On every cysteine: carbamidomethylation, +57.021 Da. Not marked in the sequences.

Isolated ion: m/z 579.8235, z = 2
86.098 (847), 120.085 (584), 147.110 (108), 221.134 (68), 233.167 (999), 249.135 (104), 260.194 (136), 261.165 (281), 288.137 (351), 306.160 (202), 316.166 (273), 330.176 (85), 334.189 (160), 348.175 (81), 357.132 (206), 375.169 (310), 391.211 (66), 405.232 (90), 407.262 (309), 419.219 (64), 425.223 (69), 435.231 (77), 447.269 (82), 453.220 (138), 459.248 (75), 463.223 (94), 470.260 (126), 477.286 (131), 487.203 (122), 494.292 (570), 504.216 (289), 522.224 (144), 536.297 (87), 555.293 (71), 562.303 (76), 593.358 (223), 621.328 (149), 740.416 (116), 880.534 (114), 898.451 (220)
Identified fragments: 147.110 [y1+ +K], 260.194 [y2+ +L], 407.262 [y3+ +F], 494.292 [y4+ +S], 593.358 [y5+ +V], 740.416 [y6+ +F], 261.165 [b2+ +IF], 419.219 [b4+ +GT], 233.167 [a2+], 86.098 [immonium L/I]
Putative IDs: {"IFGTFVSFLK": 0.99}
Modified residues: none | Chemical formula: C59H87N11O13 | Calculated monoisotopic mass: 1157.6485 Da | Matched intensity: 44% | Cleavages seen: 7 of 9 | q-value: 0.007 | From protein: GST N-terminal domain-containing protein (VNO77_11896, A0AAN9QU38)

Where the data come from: Origin (species): Canavalia ensiformis. The sample: run type: fraction series; material: leaf; extract: water extract, benzamidine-sepharose affinity eluate (serine protease enriched); fraction: gel band 11. Enzyme used for proteolysis: trypsin. Spectrometer: Q-Tof micro.